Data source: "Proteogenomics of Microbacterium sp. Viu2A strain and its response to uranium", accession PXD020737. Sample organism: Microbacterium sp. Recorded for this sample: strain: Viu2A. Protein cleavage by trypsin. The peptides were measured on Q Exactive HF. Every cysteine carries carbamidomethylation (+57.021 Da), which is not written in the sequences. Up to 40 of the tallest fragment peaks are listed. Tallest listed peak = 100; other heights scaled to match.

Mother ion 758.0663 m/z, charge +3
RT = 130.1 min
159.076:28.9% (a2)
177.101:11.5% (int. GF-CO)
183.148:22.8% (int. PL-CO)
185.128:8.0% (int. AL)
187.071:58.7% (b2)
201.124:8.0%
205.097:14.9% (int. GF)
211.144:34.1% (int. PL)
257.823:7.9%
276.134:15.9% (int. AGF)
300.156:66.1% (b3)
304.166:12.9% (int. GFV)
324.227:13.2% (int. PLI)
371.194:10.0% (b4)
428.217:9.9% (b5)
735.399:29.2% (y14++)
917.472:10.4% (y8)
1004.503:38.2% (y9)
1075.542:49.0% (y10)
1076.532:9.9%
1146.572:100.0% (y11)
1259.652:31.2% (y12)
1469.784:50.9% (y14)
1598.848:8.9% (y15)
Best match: DALAGFVEPLIAASEEEVKAGR [0.99]
Calculated monoisotopic mass: 2271.1747 Da; Explained intensity: 96%; Observed mass: 2271.177 Da; Order not shown by the fragments: D1-A2, F6-V7, P9-L10, E15-R22